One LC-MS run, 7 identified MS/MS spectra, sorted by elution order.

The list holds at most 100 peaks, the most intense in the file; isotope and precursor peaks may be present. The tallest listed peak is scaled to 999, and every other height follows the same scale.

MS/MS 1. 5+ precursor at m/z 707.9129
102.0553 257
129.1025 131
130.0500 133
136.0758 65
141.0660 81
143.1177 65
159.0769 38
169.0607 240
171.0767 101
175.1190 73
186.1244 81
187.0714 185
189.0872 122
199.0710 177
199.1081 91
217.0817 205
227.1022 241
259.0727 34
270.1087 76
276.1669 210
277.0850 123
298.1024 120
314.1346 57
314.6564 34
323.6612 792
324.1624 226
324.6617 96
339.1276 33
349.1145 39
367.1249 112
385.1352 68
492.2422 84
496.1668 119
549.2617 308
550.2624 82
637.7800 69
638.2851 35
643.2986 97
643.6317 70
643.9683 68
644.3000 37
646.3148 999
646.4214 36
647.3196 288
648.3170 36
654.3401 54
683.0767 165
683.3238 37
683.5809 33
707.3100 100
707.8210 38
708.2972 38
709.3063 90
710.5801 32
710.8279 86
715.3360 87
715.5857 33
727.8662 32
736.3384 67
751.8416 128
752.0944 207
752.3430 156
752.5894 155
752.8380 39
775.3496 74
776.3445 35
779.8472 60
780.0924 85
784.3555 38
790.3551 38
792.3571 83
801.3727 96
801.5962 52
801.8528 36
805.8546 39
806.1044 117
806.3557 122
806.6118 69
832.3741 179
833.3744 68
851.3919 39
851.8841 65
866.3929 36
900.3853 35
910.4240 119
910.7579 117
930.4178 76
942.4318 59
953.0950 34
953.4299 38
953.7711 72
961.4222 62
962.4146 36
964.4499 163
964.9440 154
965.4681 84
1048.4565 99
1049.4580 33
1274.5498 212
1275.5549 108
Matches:
- EGESEM[Oxidation]EGGSEREGKPEIEGKPESEGEPGSETR	99%
Organism: Homo sapiens
Residues the ladder does not order: E1-G2, E3-M6, E7-K15, P16-E17, I18-K21, P22-E23, S30-E31
Fragment annotation:
m/z 646.31: y6
m/z 323.66: y6^2
m/z 549.26: y5
m/z 647.32: y6 M+1
m/z 102.06: a1
m/z 227.10: int PE
m/z 169.06: b2-18
m/z 324.16: y6^2 M+1
m/z 1274.55: y12
m/z 276.17: y2
m/z 217.08: int ES
m/z 187.07: b2
m/z 832.37: y8
m/z 199.07: int ES-18
m/z 964.45: y18^2
m/z 964.94: y18^2 M+1
m/z 277.09: int EM[Oxidation]
m/z 189.09: int ES-28
m/z 298.10: b3-18
m/z 1275.55: y12 M+1
m/z 1048.46: y10
m/z 643.30: y18^3
m/z 324.66: y6^2 M+2
m/z 199.11: int PE-28
m/z 492.24: y4
m/z 550.26: y5 M+1
m/z 186.12: int GK
m/z 775.35: y7
m/z 175.12: y1
m/z 953.77: y27^3 M+2
m/z 643.63: y18^3 M+1
m/z 637.78: y12^2
m/z 385.14: b4-18
m/z 643.97: y18^3 M+2
m/z 833.37: y8 M+1
m/z 961.42: y9
m/z 314.13: int PES
m/z 851.39: y16^2
m/z 953.43: y27^3 M+1
m/z 159.08: a2
m/z 644.30: y18^3 M+3
m/z 648.32: y6 M+2
m/z 638.29: y12^2 M+1
m/z 259.07: int EM[Oxidation]-18
m/z 953.10: y27^3
m/z 314.66: y6-18^2
m/z 1049.46: y10 M+1

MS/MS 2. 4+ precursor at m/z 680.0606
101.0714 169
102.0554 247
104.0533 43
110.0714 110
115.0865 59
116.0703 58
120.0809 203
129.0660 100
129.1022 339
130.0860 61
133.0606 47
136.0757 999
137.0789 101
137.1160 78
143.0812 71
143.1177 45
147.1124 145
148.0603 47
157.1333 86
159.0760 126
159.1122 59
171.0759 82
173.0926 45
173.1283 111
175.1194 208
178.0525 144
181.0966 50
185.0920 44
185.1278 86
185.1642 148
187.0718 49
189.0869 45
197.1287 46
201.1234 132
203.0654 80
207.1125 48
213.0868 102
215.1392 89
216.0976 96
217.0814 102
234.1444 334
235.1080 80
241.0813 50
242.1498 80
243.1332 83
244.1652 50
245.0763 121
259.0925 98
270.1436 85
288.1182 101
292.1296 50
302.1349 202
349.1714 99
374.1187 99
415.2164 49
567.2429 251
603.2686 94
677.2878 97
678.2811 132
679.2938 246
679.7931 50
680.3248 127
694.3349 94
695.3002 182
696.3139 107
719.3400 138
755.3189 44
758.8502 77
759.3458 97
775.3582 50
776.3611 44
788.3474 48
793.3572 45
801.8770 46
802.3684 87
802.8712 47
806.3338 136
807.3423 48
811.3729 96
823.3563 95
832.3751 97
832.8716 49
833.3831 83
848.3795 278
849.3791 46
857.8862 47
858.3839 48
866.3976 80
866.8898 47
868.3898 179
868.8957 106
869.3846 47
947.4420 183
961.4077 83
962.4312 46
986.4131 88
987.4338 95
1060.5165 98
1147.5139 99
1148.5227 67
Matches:
- TGEEDKKIN[Deamidated]EELESQYQQSMDSK	98%
Organism: Homo sapiens
Residues the ladder does not order: T1-G2, E4-L12, S19-M20
Fragment annotation:
m/z 136.08: imm(Y)
m/z 129.10: y1-18
m/z 234.14: y2
m/z 567.24: y5
m/z 102.06: imm(E)
m/z 695.30: y6
m/z 101.07: imm(Q)
m/z 147.11: y1
m/z 806.33: y7-17
m/z 678.28: y6-17
m/z 159.08: b2
m/z 288.12: b3
m/z 137.08: imm(Y) M+1
m/z 374.12: int EED
m/z 349.17: y3
m/z 677.29: y6-18
m/z 759.35: b13^2 M+1
m/z 823.36: y7
m/z 694.33: b12^2
m/z 986.41: y8
m/z 802.37: b14^2
m/z 866.40: b15^2
m/z 758.85: b13^2
m/z 130.09: y1-17
m/z 858.38: b15-17^2 M+1
m/z 807.34: y7-17 M+1
m/z 802.87: b14^2 M+1
m/z 857.89: b15-17^2
m/z 793.36: b14-18^2
m/z 104.05: imm(M)

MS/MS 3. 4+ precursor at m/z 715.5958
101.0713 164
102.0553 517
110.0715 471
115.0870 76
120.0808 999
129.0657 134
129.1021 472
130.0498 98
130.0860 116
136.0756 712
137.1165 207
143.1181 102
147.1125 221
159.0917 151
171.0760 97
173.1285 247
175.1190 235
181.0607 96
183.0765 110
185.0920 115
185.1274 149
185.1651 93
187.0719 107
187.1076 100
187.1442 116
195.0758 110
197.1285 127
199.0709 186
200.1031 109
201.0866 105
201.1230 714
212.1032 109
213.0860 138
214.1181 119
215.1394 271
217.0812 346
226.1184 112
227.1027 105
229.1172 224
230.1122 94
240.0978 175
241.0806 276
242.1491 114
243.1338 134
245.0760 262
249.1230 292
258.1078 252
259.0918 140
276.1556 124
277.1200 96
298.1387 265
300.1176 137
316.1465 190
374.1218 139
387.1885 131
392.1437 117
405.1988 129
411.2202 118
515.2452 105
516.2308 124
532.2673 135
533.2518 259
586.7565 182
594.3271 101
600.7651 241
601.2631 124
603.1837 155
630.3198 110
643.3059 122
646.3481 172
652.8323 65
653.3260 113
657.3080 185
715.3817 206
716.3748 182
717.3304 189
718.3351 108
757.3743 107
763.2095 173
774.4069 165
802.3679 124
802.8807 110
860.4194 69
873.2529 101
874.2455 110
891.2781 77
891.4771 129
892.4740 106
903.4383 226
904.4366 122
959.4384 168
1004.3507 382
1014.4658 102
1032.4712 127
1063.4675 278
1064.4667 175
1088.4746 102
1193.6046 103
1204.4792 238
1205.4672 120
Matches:
- QEVNPVRQEIESETTSEEQIQEEK	90%
Organism: Homo sapiens
Residues the ladder does not order: Q1-E2, V3-I10, E11-S16
Fragment annotation:
m/z 102.06: imm(E)
m/z 129.10: y1-18
m/z 241.08: b2-17
m/z 533.25: y4
m/z 258.11: b2
m/z 903.44: y7
m/z 147.11: y1
m/z 717.33: y12-17^2
m/z 240.10: b2-18
m/z 646.35: y5
m/z 774.41: y6
m/z 101.07: a1
m/z 532.27: b9-17^2
m/z 387.19: y3-18
m/z 405.20: y3
m/z 1032.47: y8
m/z 516.23: y4-17
m/z 276.16: y2
m/z 904.44: y7 M+1
m/z 130.09: y1-17
m/z 653.33: b11-17^2
m/z 757.37: y6-17
m/z 515.25: y4-18
m/z 1193.60: b10
m/z 1014.47: y8-18
m/z 1088.47: y18-17^2
m/z 230.11: a2
m/z 652.83: b11-18^2

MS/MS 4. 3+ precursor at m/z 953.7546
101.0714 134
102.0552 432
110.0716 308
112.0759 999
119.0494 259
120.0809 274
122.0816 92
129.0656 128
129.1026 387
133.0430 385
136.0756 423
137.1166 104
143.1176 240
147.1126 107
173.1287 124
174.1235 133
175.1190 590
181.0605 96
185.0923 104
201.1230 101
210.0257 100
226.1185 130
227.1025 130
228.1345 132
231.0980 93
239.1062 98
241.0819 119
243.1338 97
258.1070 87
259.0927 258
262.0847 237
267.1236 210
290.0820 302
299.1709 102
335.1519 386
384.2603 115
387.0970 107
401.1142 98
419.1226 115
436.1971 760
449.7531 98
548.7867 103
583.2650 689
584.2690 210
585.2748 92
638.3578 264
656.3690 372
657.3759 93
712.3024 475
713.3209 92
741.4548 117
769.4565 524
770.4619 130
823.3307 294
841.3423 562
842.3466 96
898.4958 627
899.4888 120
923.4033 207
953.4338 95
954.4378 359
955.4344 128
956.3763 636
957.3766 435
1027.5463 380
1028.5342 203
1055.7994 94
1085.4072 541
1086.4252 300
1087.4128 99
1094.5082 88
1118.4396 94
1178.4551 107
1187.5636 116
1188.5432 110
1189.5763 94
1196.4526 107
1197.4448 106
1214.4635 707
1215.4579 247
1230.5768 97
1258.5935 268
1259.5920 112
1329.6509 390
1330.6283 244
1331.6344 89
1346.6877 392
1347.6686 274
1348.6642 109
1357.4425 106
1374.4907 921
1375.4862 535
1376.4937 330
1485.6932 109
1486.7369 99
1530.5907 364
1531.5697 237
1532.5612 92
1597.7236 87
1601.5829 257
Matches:
- [Acetyl]-KQLGAGSIEEC[Carbamidomethyl]AAKC[Carbamidomethyl]EEDEEFTC[Carbamidomethyl]R	85%
- something else	15%
Organism: Homo sapiens
Residues the ladder does not order: K1-Q2, L3-K14
Fragment annotation:
m/z 1374.49: y10
m/z 436.20: y3
m/z 1214.46: y9
m/z 583.27: y4
m/z 956.38: y7
m/z 175.12: y1
m/z 841.34: y6
m/z 1085.41: y8
m/z 1375.49: y10 M+1
m/z 712.30: y5
m/z 957.38: y7 M+1
m/z 102.06: imm(E)
m/z 335.15: y2
m/z 133.04: imm(C(cam))
m/z 1376.49: y10 M+2
m/z 823.33: y6-18
m/z 120.08: imm(F)
m/z 1215.46: y9 M+1
m/z 143.12: a1
m/z 584.27: y4 M+1
m/z 101.07: imm(Q)
m/z 419.12: int EEC[Carbamidomethyl]
m/z 384.26: a3
m/z 1196.45: y9-18
m/z 299.17: b2
m/z 401.11: int EEC[Carbamidomethyl]-18
m/z 842.35: y6 M+1
m/z 585.27: y4 M+2

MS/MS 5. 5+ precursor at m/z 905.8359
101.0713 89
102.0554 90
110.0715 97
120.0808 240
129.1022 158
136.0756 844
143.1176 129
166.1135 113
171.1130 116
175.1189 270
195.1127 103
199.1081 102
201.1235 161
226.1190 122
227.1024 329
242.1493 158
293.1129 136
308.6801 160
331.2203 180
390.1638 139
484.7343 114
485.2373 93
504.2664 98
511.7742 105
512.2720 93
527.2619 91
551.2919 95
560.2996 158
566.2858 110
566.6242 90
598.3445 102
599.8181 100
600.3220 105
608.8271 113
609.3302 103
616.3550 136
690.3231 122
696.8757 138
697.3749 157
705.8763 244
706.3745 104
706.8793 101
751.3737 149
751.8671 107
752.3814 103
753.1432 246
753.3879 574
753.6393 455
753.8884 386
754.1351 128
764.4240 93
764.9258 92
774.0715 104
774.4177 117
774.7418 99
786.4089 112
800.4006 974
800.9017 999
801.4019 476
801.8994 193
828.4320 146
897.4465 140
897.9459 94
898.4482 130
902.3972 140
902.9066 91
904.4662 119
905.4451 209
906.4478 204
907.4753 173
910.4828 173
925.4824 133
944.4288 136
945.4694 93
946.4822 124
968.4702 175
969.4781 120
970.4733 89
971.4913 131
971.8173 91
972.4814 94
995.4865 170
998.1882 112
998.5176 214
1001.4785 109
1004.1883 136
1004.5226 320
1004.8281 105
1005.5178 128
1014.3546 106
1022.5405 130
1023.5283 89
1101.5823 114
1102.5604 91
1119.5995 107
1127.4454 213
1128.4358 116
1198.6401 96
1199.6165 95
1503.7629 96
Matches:
- YEEYGGGEELPEYPPQGFYPAPERPYVPPPPPPPDGLDRR	90%
Organism: Homo sapiens
Residues the ladder does not order: Y1-E2, E3-E9, P11-P14, P15-Y19, P20-V27, P34-D35, G36-D38
Fragment annotation:
m/z 136.08: imm(Y)
m/z 227.10: int PE
m/z 1004.52: y9-18
m/z 175.12: y1
m/z 705.88: y13^2
m/z 120.08: imm(F)
m/z 1127.45: b10
m/z 331.22: y2
m/z 907.48: y8-18
m/z 308.68: y5^2
m/z 560.30: y10^2
m/z 697.37: y13-17^2
m/z 828.43: y7
m/z 390.16: int PEY
m/z 696.88: y13-18^2
m/z 293.11: b2
m/z 616.36: y5
m/z 925.48: y8
m/z 971.49: y26^3
m/z 1022.54: y9
m/z 143.12: int GL-28
m/z 1005.52: y9-18 M+1
m/z 226.12: int PQ
m/z 690.32: int PPQGFY
m/z 171.11: int GL
m/z 1101.58: y10-18
m/z 166.11: y2^2
m/z 608.83: y11^2
m/z 1119.60: y10
m/z 1014.35: b9
m/z 600.32: y11-17^2
m/z 511.77: y9^2
m/z 774.07: y21^3
m/z 706.37: y13^2 M+1
m/z 609.33: y11^2 M+1
m/z 195.11: int PP
m/z 598.34: y5-18
m/z 199.11: int PE-28
m/z 706.88: y13^2 M+2
m/z 599.82: y11-18^2
m/z 1198.64: y11-18
m/z 1199.62: y11-17
m/z 551.29: y10-18^2
m/z 512.27: y9^2 M+1
m/z 1102.56: y10-17
m/z 527.26: int PPQGF
m/z 971.82: y26^3 M+1
m/z 102.06: imm(E)
m/z 101.07: imm(Q)

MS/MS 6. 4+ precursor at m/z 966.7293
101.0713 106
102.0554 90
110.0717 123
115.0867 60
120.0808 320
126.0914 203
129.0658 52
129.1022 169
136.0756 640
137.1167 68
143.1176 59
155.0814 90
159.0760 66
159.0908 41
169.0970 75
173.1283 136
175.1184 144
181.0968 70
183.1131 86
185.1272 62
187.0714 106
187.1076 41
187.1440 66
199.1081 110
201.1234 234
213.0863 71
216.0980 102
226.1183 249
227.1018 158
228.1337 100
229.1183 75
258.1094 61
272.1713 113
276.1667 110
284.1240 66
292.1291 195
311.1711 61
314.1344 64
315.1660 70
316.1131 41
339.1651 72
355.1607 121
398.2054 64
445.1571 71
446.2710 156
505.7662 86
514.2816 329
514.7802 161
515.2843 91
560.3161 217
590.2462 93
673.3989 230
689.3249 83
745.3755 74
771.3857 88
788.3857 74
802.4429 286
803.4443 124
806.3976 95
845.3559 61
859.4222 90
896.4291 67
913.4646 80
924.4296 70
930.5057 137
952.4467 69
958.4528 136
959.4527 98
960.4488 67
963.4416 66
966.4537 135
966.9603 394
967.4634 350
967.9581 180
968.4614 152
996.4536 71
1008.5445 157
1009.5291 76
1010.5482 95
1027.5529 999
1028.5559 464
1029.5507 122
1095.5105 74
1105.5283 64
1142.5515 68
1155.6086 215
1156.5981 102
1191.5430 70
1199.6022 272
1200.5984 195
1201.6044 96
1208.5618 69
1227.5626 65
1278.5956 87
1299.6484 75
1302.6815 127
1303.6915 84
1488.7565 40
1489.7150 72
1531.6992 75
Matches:
- SLYQSAGVAPESFEYIEAHGTGTK[Acetyl]VGDPQELNGITR	90%
Organism: Homo sapiens
Residues the ladder does not order: S1-L2, Y3-V8, A9-V25, G26-D27, G33-I34
Fragment annotation:
m/z 1027.55: y9
m/z 136.08: imm(Y)
m/z 1028.56: y9 M+1
m/z 514.28: y9^2
m/z 120.08: imm(F)
m/z 802.44: y7
m/z 1199.60: y11
m/z 226.12: int PQ
m/z 201.12: b2
m/z 673.40: y6
m/z 560.32: y5
m/z 126.09: imm(K(ac)-17)
m/z 292.13: int YQ
m/z 1200.60: y11 M+1
m/z 514.78: y9^2 M+1
m/z 227.10: int PE
m/z 446.27: y4
m/z 175.12: y1
m/z 930.51: y8
m/z 173.13: a2
m/z 803.44: y7 M+1
m/z 110.07: imm(H)
m/z 1029.55: y9 M+2
m/z 355.16: int PQE
m/z 199.11: int PE-28
m/z 276.17: y2
m/z 101.07: imm(Q)
m/z 216.10: int QS
m/z 228.13: int LN
m/z 1201.60: y11 M+2
m/z 806.40: b8
m/z 590.25: int PESFE
m/z 515.28: y9^2 M+2
m/z 859.42: b9-18
m/z 102.06: imm(E)
m/z 505.77: y9-17^2
m/z 183.11: b2-18
m/z 689.32: b7-18
m/z 913.46: y8-17
m/z 1009.53: y9-18
m/z 1531.70: b29^2
m/z 169.10: int AP
m/z 788.39: b8-18
m/z 213.09: int DP
m/z 315.17: int SAGV
m/z 159.08: int SA
m/z 314.13: int PES
m/z 258.11: int QE
m/z 143.12: imm(K(ac))
m/z 129.07: int AG

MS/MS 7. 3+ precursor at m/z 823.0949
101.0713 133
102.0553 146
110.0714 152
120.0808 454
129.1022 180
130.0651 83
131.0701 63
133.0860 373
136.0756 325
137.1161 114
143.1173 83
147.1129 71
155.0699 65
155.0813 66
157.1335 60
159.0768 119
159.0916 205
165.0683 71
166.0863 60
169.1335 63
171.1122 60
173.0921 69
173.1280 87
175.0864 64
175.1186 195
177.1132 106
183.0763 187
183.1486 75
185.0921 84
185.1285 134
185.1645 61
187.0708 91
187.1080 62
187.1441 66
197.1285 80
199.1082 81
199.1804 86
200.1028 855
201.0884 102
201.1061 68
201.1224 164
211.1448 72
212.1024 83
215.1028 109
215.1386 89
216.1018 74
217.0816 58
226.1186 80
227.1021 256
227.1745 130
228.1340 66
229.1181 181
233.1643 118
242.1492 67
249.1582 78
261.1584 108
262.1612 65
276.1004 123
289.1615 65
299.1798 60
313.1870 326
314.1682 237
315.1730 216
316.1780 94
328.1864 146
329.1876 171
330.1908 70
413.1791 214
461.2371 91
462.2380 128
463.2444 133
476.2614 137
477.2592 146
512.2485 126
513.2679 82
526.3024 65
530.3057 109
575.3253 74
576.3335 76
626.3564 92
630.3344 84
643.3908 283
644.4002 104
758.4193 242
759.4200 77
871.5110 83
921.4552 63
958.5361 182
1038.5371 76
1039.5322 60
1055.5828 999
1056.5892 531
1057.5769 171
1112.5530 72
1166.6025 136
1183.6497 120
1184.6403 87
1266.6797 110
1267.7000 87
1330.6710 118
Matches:
- AQILAEPEWVM[Oxidation]QPSIDIQLNR	99%
Organism: Homo sapiens
Residues the ladder does not order: A1-Q2, L4-E6, P7-W9, Q18-L19
Fragment annotation:
m/z 1055.58: y9
m/z 200.10: b2
m/z 1056.59: y9 M+1
m/z 313.19: b3
m/z 643.39: y5
m/z 758.42: y6
m/z 159.09: imm(W)
m/z 175.12: y1
m/z 183.08: b2-17
m/z 958.54: y8
m/z 102.06: imm(E)
m/z 1166.60: y10-17
m/z 101.07: imm(Q)
m/z 512.25: int PEWV
m/z 1183.65: y10
m/z 1330.67: y11
m/z 1266.68: y11-64
m/z 530.31: y4
m/z 644.40: y5 M+1
m/z 626.36: b6
m/z 871.51: y7
m/z 513.27: y4-17
m/z 759.42: y6 M+1
m/z 1038.54: b9
m/z 201.11: b2 M+1
m/z 289.16: y2
m/z 921.46: y15^2
m/z 1039.53: b9 M+1

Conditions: Sample species: Homo sapiens. Deep proteomic profiling of 40 formalin-fixed paraffin-embedded breast tumours of three subtypes (oestrogen/progesterone receptor positive, Her2 positive and triple negative) to find subtype-specific protein networks and a predictive protein signature. Each tumour was spiked with a heavy-labelled super-SILAC mix of breast cell lines and fractionated into about six peptide fractions. The super-SILAC mix was also run alone. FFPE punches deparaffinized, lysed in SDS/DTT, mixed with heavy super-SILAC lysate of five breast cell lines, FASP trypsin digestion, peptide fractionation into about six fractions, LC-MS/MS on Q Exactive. The sample: material: breast tumour tissue (FFPE) spiked with super-SILAC mix. Digest: trypsin. Fragmentation was carried out by HCD.